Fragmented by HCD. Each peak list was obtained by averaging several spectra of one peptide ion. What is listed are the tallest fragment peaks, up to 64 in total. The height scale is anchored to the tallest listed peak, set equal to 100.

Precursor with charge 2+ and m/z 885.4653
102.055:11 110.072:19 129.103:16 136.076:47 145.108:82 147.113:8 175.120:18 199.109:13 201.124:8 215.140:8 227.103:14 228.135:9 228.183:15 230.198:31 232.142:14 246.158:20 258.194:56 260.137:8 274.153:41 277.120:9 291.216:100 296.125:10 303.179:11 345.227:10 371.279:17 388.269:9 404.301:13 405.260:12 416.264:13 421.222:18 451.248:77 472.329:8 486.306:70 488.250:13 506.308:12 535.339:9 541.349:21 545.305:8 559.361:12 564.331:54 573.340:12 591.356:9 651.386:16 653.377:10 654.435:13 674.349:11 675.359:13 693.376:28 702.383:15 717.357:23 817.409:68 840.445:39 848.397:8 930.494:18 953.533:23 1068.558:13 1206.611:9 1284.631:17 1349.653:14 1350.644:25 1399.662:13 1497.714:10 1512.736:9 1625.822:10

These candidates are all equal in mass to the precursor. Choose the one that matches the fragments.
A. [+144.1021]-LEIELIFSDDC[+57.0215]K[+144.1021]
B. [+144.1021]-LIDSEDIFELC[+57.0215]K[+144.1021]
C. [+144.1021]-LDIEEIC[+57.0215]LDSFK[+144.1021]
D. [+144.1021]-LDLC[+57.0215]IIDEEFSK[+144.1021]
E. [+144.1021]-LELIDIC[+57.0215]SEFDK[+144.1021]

B

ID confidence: firm, 99%
Fragment ions: immonium E at 102.055; cleaved tag at 145.108; a1 at 230.198; b1 at 258.194; FE internal at 277.120; y1 at 291.216; b2 at 371.279; y2 at 451.248; b3 at 486.306; y3 at 564.331; b4 at 573.340; y4-H2O at 675.359; y4 at 693.376; b5 at 702.383; b6 at 817.409; y5 at 840.445; b7 at 930.494; y6 at 953.533; y7 at 1068.558; b9 at 1206.611; y9 at 1284.631; y10 at 1399.662; y11 at 1512.736